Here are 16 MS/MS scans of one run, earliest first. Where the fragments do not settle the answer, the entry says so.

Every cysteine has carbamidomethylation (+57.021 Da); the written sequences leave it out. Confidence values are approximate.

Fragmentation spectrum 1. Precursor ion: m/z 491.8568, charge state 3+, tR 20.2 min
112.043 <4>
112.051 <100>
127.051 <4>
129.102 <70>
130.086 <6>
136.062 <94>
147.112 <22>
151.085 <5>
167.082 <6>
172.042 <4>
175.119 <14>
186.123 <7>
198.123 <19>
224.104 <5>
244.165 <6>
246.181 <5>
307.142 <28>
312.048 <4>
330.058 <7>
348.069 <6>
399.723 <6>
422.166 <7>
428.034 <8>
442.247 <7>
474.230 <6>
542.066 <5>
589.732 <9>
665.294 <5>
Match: KS(+79.97)PGDEDDKDCK
ID confidence: 90%
Other contenders: none
Cleavages seen: 5 of 11
Measured neutral mass: 1472.549 Da
Fragment ions: y1-H2O = 129.102; y1-NH3 = 130.086; y1 = 147.112; b2-H3PO4 = 198.123; y2 = 307.142; y3 = 422.166; y10²⁺ = 589.732; y5 = 665.294

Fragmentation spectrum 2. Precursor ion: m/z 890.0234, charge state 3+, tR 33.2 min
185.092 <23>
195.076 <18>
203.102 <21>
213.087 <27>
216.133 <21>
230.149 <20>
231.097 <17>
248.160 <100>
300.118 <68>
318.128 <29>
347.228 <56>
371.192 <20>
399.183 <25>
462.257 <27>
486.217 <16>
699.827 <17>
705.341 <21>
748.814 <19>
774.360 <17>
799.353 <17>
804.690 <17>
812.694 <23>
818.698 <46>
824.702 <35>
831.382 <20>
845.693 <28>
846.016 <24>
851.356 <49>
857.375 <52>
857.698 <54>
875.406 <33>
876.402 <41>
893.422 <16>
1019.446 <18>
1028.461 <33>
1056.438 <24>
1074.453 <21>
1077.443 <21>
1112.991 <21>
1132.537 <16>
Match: ETSVS(+79.97)KEDTDHEEKTS(+79.97)NEDVTK
ID confidence: 50%
Other contenders: ETSVSKEDT(+79.97)DHEEKTS(+79.97)NEDVTK - 40%
Same sequence; the site is what is uncertain.
Source protein: PC4 and SFRS1-interacting protein (PSIP1, F6W6Z6)
Species: Macaca mulatta
Measured neutral mass: 2667.048 Da
Fragment ions (first sequence): a2 = 203.102; b2-H2O = 213.087; y2-H2O = 230.149; b2 = 231.097; y2 = 248.160; b3-H2O = 300.118; b3 = 318.128; y3 = 347.228; b4-H2O = 399.183; y4 = 462.257; b5-H3PO4 = 486.217; y12-H3PO4²⁺ = 699.827; y6 = 705.341; y12²⁺ = 748.814; y7-H3PO4 = 774.360; b14-H3PO4²⁺ = 799.353; y8-H3PO4 = 875.406; b10-H3PO4 = 1074.453; y18-H3PO4²⁺ = 1077.443; y10-H3PO4 = 1132.537

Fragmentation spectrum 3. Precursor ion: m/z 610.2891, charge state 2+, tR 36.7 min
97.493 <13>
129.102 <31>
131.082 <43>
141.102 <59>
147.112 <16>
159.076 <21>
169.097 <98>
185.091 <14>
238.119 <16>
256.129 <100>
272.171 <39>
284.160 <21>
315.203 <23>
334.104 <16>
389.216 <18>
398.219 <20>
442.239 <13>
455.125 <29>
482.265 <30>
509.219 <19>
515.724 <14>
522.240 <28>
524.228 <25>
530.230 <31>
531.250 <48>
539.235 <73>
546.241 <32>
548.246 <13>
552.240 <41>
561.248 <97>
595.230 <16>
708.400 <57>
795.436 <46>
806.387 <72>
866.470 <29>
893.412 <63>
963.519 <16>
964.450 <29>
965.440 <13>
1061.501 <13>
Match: SAPASPVQS(+79.97)PAK
ID confidence: 99%
Other contenders: none
Cleavages seen: 6 of 11
Source protein: Adducin 2 (ADD2, F7CGX1)
Species: Macaca mulatta
Measured neutral mass: 1218.564 Da
Fragment ions: y1-H2O = 129.102; a2 = 131.082; int. AP-CO = 141.102; y1 = 147.112; b2 = 159.076; int. AP = 169.097; int. SP = 185.091; b3-H2O = 238.119; b3 = 256.129; int. SPV = 284.160; y3 = 315.203; y8-H3PO4²⁺ = 398.219; y10-H3PO4²⁺ = 482.265; y10²⁺ = 531.250; y7-H3PO4 = 708.400; y8-H3PO4 = 795.436; y7 = 806.387; y9-H3PO4 = 866.470; y8 = 893.412; y10-H3PO4 = 963.519; y9 = 964.450; y10 = 1061.501

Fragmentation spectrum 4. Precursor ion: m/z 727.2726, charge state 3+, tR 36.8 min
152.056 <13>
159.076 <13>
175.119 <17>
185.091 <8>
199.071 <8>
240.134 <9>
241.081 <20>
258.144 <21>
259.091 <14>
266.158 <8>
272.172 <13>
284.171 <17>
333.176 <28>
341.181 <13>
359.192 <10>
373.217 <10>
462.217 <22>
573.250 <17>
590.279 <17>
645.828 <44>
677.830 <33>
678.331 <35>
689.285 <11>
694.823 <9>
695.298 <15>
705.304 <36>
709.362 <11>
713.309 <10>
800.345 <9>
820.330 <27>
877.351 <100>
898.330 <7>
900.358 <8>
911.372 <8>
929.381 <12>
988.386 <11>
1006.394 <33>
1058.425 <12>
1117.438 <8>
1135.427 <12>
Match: TGVTSTS(+79.97)DSEEEGDDQEGEK
ID confidence: 45%
Other contenders: TGVTSTSDS(+79.97)EEEGDDQEGEK - 20%; TGVTST(+79.97)SDSEEEGDDQEGEK - 15%; TGVTS(+79.97)TSDSEEEGDDQEGEK - 15%
Same sequence; the site is what is uncertain.
Measured neutral mass: 2178.796 Da
Fragment ions (first sequence): b2 = 159.076; b3-H2O = 240.134; int. EE-H2O = 241.081; b3 = 258.144; int. EE = 259.091; y3 = 333.176; b4-H2O = 341.181; b4 = 359.192; y4 = 462.217; y5-NH3 = 573.250; y5 = 590.279; y6 = 705.304; y7 = 820.330; y8 = 877.351; y9-H2O = 988.386; y9 = 1006.394; y10 = 1135.427

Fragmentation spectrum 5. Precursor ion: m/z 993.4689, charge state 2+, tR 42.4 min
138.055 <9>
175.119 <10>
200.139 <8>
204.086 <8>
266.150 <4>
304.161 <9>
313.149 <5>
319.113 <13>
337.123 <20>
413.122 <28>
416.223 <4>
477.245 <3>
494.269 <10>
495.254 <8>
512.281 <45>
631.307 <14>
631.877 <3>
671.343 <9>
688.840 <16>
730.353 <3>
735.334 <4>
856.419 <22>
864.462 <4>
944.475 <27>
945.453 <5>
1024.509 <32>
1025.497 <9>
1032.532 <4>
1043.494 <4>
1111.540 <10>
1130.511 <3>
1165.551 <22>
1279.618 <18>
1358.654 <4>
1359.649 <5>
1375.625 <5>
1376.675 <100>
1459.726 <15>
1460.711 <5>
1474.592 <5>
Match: AKTQT(+79.97)PPASPAPQPTEER
ID confidence: 90%
Other contenders: AKT(+79.97)QTPPASPAPQPTEER - 10%
Same sequence; the site is what is uncertain.
Cleavages seen: 9 of 17
Source protein: Src substrate cortactin (CTTN, A0A1D5RDP4)
Species: Macaca mulatta
Measured neutral mass: 1984.923 Da
Fragment ions (first sequence): y1 = 175.119; b2 = 200.139; int. PPA = 266.150; y2 = 304.161; b5-H3PO4 = 512.281; y5 = 631.307; y13²⁺ = 688.840; y14-H3PO4²⁺ = 730.353; y7 = 856.419; b9-H3PO4 = 864.462; precursor-H3PO4²⁺ = 944.475; y9 = 1024.509; b11-H3PO4 = 1032.532; y10 = 1111.540; b11 = 1130.511; y11-NH3 = 1165.551; y12 = 1279.618; y13-H2O = 1358.654; y13-NH3 = 1359.649; y13 = 1376.675; y14-H3PO4 = 1459.726

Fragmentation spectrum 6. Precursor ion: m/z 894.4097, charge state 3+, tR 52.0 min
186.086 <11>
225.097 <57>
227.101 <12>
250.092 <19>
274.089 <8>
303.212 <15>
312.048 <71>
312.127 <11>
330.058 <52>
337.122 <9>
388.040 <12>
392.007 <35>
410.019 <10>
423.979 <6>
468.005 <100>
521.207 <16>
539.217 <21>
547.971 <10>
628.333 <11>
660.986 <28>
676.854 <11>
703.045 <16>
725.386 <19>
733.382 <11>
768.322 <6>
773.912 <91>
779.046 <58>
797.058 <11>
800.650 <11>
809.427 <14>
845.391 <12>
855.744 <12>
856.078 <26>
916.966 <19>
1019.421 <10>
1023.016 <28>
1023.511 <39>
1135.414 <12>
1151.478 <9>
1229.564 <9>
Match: SHSGTS(+79.97)PDNTAPPPPPPRPQPSHSR
ID confidence: 70%
Other contenders: SHSGT(+79.97)SPDNTAPPPPPPRPQPSHSR - 10%; SHS(+79.97)GTSPDNTAPPPPPPRPQPSHSR - 5%
Same sequence; the site is what is uncertain.
Source protein: RalBP1-associated Eps domain-containing protein 1 isoform a (REPS1, G7MQ88)
Species: Macaca mulatta
Measured neutral mass: 2680.207 Da
Fragment ions (first sequence): b2 = 225.097; b3 = 312.127; b6-H3PO4 = 539.217; y11²⁺ = 628.333; y12²⁺ = 676.854; y13²⁺ = 725.386; y14²⁺ = 773.912; y15²⁺ = 809.427; y17²⁺ = 916.966; y19²⁺ = 1023.016; y19²⁺ 13C = 1023.511; b11 = 1135.414

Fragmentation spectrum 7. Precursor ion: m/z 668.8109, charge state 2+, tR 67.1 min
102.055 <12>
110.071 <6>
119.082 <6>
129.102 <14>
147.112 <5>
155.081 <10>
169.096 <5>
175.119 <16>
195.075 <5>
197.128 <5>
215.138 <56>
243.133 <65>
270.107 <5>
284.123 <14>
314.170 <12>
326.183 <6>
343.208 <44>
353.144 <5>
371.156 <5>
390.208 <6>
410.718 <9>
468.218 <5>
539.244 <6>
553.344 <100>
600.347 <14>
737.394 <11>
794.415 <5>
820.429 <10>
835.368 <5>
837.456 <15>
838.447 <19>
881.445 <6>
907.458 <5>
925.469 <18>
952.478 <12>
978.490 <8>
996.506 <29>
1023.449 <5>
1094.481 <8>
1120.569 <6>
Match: LEASTS(+79.97)DPLPAR
ID confidence: 98%
Other contenders: none
Cleavages seen: 6 of 11
Measured neutral mass: 1335.607 Da
Fragment ions: immonium E = 102.055; int. PA = 169.096; y1 = 175.119; a2 = 215.138; b2 = 243.133; b3 = 314.170; y3-NH3 = 326.183; y3 = 343.208; y5 = 553.344; y7-H3PO4 = 737.394; y7 = 835.368; y8-H3PO4 = 838.447; y9-H3PO4 = 925.469; y10-H3PO4 = 996.506; y9 = 1023.449; y10 = 1094.481

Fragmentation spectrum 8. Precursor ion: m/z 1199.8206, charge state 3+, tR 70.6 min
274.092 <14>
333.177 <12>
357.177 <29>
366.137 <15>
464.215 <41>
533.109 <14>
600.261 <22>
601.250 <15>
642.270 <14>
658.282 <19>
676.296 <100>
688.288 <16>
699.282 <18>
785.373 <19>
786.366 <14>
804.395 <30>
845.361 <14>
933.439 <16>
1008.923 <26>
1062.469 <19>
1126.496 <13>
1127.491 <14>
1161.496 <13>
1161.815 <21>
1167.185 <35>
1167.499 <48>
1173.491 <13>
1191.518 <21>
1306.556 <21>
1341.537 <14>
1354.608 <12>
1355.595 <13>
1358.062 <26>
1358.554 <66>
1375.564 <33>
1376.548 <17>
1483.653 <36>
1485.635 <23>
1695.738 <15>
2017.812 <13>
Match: NLENEGKPEDEVEPDDEGKS(+79.97)DEEEKPDMEGK
ID confidence: 99%
Other contenders: none
Cleavages seen: 16 of 30
Measured neutral mass: 3596.440 Da
Fragment ions: y3 = 333.177; b3 = 357.177; y4 = 464.215; b5 = 600.261; int. PDDEGK = 642.270; y6-H2O = 658.282; y6 = 676.296; y12-H3PO4²⁺ = 688.288; int. PEDEVE = 699.282; b7 = 785.373; y7 = 804.395; y15-H3PO4²⁺ = 845.361; y8 = 933.439; y18-H3PO4²⁺ = 1008.923; y9 = 1062.469; b10 = 1126.496; b10 13C = 1127.491; y30³⁺ = 1161.815; y10-H2O = 1173.491; y10 = 1191.518; y11 = 1306.556; b12 = 1354.608; y24-H3PO4²⁺ = 1358.062; y24-H3PO4²⁺ 13C = 1358.554; y12-H3PO4 = 1375.564; b13 = 1483.653; b15 = 1695.738

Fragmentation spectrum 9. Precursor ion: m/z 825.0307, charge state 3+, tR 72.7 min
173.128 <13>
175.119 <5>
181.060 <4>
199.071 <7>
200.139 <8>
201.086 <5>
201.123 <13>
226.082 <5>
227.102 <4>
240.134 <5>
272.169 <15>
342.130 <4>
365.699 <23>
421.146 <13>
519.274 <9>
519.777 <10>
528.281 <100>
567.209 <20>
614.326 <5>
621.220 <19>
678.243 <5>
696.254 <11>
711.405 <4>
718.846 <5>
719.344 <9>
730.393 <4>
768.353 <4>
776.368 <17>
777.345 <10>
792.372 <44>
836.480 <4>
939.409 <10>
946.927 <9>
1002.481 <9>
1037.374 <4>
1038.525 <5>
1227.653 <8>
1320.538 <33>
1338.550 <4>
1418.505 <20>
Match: SLAPDRS(+79.97)DDEHDPLDNTSRPR
ID confidence: 85%
Other contenders: none
Cleavages seen: 7 of 20
Source protein: Unconventional myosin-XVIIIa (EGK_08348, G7NGR7)
Species: Macaca mulatta
Measured neutral mass: 2472.070 Da
Fragment ions: a2 = 173.128; y1 = 175.119; b2 = 201.123; y2 = 272.169; y6²⁺ = 365.699; y9-H2O²⁺ = 519.274; y9-H2O²⁺ 13C = 519.777; y9²⁺ = 528.281; y12²⁺ = 718.846; y6 = 730.393; y13²⁺ = 776.368; precursor-H3PO4³⁺ = 792.372; b9-H3PO4 = 939.409; b9 = 1037.374; y9-NH3 = 1038.525; b12-H3PO4 = 1320.538; b12 = 1418.505

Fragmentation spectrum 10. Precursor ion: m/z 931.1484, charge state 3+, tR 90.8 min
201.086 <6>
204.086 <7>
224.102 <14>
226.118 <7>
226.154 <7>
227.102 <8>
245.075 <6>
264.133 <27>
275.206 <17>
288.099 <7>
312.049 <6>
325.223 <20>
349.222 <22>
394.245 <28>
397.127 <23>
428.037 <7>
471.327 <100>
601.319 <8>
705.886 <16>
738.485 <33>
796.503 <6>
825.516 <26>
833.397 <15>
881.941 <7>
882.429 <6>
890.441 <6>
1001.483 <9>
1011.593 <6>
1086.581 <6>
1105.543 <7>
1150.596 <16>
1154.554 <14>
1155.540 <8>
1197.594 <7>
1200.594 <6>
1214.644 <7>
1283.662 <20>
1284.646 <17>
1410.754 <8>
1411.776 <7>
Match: KPPAPPSPVQSQS(+79.97)PSTNWSPAVPVKK
ID confidence: 85%
Other contenders: none
Cleavages seen: 10 of 25
Source protein: Serine/arginine repetitive matrix protein 1 (SRRM1, F7FWH8)
Species: Macaca mulatta
Measured neutral mass: 2790.423 Da
Fragment ions: b2 = 226.154; y2 = 275.206; int. PVK = 325.223; b4 = 394.245; y4 = 471.327; y13²⁺ = 705.886; y7 = 738.485; y8 = 825.516; y18-H2O²⁺ = 1001.483; y9 = 1011.593; b11 = 1086.581; y22-H3PO4²⁺ = 1150.596; b12 = 1214.644; y13 = 1410.754

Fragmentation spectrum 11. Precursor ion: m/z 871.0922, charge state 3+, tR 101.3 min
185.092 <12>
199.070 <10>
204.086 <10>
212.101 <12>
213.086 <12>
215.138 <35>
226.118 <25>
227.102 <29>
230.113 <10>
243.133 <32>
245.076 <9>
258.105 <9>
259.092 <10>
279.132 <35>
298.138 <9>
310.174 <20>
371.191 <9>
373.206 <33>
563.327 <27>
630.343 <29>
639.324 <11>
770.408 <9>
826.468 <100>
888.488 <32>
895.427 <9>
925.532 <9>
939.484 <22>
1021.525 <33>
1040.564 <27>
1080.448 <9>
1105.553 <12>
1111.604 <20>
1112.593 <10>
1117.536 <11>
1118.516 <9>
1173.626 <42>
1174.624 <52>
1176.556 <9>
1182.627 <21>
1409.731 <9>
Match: LEQTPVRDPS(+79.97)PEAADVPVLGSPEK
ID confidence: 99%
Other contenders: none
Cleavages seen: 10 of 23
Source protein: Protein CASC3 (CASC3, A0A1D5QGZ6)
Species: Macaca mulatta
Measured neutral mass: 2610.255 Da
Fragment ions: int. SP = 185.092; int. QT-H2O = 212.101; int. DP = 213.086; a2 = 215.138; int. PE = 227.102; int. QT = 230.113; b2 = 243.133; int. PEA = 298.138; b3 = 371.191; y3 = 373.206; y6 = 630.343; y8 = 826.468; y9 = 925.532; b8 = 939.484; y20-H3PO4²⁺ = 1021.525; y10 = 1040.564; b10-H3PO4 = 1105.553; y11 = 1111.604; y22-NH3²⁺ = 1176.556; y12 = 1182.627

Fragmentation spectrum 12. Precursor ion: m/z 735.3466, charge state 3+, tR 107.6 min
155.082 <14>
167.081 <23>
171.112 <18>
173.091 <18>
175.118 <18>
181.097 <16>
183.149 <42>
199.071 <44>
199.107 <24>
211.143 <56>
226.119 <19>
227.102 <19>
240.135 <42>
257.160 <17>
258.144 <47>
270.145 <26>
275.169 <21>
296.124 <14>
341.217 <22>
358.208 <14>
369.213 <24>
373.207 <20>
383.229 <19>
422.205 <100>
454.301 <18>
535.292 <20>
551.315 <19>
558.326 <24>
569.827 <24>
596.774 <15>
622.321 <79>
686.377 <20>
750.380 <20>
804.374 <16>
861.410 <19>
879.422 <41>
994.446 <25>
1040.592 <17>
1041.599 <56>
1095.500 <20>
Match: LPTAVSLYS(+79.97)PTDEQSIM(+15.99)QK
ID confidence: 65%
Other contenders: LPTAVS(+79.97)LYSPTDEQSIM(+15.99)QK - 25%
Same sequence; the site is what is uncertain.
Measured neutral mass: 2203.018 Da
Fragment ions (first sequence): int. TA-H2O = 155.082; int. AV = 171.112; int. TA = 173.091; int. PT-H2O = 181.097; a2 = 183.149; int. PT = 199.107; b2 = 211.143; y2-H2O = 257.160; y2-NH3 = 258.144; int. PTA = 270.145; y2 = 275.169; y3-CH4SO = 358.208; int. PTAV = 369.213; b4 = 383.229; y3 = 422.205; y4 = 535.292; b6-H2O = 551.315; y5-CH4SO = 558.326; y10²⁺ = 596.774; y5 = 622.321; y6-CH4SO = 686.377; y6 = 750.380; y7-H2O = 861.410; y7 = 879.422; y8 = 994.446; y9 = 1095.500

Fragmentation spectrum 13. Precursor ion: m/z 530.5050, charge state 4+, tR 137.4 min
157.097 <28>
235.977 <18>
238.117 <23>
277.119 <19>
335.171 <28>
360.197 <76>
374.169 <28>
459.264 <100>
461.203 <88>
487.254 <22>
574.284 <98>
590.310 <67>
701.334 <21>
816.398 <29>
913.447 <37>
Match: SPFEIIS(+79.97)PPASPPEMVGQR
ID confidence: 55%
Other contenders: SPFEIISPPAS(+79.97)PPEMVGQR - 35%
Same sequence; the site is what is uncertain.
Measured neutral mass: 2117.991 Da
Fragment ions (first sequence): a2 = 157.097; int. FE = 277.119; y3 = 360.197; int. PFE = 374.169; y4 = 459.264; b4 = 461.203; int. PFEI = 487.254; b5 = 574.284; y5 = 590.310; y6-H2O = 701.334; y7 = 816.398; y8 = 913.447

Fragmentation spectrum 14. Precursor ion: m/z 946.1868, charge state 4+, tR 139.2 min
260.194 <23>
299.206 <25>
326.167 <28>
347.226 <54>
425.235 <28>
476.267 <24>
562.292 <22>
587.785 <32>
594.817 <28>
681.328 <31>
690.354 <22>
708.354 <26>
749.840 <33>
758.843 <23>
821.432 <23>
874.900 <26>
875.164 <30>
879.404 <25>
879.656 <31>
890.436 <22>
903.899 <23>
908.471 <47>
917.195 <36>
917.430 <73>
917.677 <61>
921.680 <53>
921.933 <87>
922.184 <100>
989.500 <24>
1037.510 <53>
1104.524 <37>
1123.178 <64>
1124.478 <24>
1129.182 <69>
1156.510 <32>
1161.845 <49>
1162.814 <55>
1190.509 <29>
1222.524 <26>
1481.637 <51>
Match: VAKPDLVHQEAVDKEESYES(+79.97)SGEHESLTMESLK
ID confidence: 45%
Other contenders: VAKPDLVHQEAVDKEESYESS(+79.97)GEHESLTMESLK - 35%
Same sequence; the site is what is uncertain.
Measured neutral mass: 3780.718 Da
Fragment ions (first sequence): y2 = 260.194; b3 = 299.206; int. PDL = 326.167; y3 = 347.226; int. PDLV = 425.235; y4 = 476.267; int. PDLVH = 562.292; y10²⁺ = 587.785; b11²⁺ = 594.817; int. PDLVHQ = 690.354; y6 = 708.354; y14-H3PO4²⁺ = 758.843; y7 = 821.432; y8 = 908.471; precursor-H3PO4⁴⁺ = 921.680; precursor-H3PO4⁴⁺ 13C = 921.933; precursor-H3PO4⁴⁺ 13C2 = 922.184; y9 = 1037.510

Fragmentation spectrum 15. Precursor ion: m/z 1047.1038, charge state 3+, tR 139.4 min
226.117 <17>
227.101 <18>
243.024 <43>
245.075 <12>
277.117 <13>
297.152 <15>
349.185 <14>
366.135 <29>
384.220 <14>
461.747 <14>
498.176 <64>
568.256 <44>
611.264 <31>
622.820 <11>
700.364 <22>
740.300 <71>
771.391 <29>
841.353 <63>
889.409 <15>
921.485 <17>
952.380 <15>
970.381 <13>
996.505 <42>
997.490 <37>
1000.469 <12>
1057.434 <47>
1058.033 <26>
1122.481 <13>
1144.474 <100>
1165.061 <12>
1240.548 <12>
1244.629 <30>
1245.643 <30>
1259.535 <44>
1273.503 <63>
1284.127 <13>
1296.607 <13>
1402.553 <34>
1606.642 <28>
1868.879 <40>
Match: QGVDDIEKFEDEGAGFEESSETGDYEEK
ID confidence: 90%
Other contenders: none
Cleavages seen: 9 of 27
Measured neutral mass: 3138.290 Da
Fragment ions: int. ED = 245.075; int. FE = 277.117; b5-NH3 = 498.176; y4 = 568.256; b6-NH3 = 611.264; y6 = 740.300; y7 = 841.353; y8-H2O = 952.380; y8 = 970.381; y9 = 1057.434; y10 = 1144.474; b11-NH3 = 1259.535; y11 = 1273.503; y12 = 1402.553; y14 = 1606.642

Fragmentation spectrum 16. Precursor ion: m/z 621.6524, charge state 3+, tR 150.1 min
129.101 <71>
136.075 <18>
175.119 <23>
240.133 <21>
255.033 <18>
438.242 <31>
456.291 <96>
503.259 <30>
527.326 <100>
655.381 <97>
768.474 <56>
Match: SS(+79.97)PPVAFTEVLQAPAIR
ID confidence: 70%
Other contenders: S(+79.97)SPPVAFTEVLQAPAIR - 15%; SSPPVAFT(+79.97)EVLQAPAIR - 5%
Same sequence; the site is what is uncertain.
Measured neutral mass: 1861.935 Da
Fragment ions (first sequence): y1 = 175.119; int. APA = 240.133; b2 = 255.033; y4 = 456.291; y5 = 527.326; y6 = 655.381; y7 = 768.474

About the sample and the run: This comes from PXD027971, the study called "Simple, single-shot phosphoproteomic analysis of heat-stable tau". The study covers Macaca mulatta and Rattus norvegicus. Recorded for this sample: material: dorsolateral prefrontal cortex; time: 19.5 years of age; age group: aged, low tau phosphorylation; extract: heat-stable fraction, TiO2 phosphopeptide enrichment. Cleavage enzyme: trypsin. The spectra were recorded on Q Exactive.